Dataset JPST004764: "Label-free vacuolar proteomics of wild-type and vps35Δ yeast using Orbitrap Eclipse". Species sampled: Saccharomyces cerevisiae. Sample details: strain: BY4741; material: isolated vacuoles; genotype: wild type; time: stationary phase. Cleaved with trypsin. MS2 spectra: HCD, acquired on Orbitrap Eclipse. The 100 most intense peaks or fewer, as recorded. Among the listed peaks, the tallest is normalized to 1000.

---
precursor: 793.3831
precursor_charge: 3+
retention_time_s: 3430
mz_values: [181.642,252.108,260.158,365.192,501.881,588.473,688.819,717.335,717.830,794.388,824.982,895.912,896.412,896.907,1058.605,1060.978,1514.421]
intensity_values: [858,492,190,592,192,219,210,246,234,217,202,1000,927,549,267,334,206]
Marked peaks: y2 = 260.158; b2 = 252.108; b3 = 365.192; b11(2+) = 688.819; b12(2+) = 717.335; b15(2+) = 895.912; b15(2+) 13C = 896.412; b15(2+) 13C2 = 896.907
Putative IDs:
1) NHLYSTFHTFQGIEDLGTGIQ | good
Modifications: none
Chemical formula: C107H156N28O34
Precursor mass error: -2.7 ppm
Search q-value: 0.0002
From protein: Probable circularly permuted 1,3-beta-glucanase YJL171C (TOH1, P46992)
Stretches of unproven order: N1-H2, Y4-Q11, I13-D15, L16-G19, I20-Q21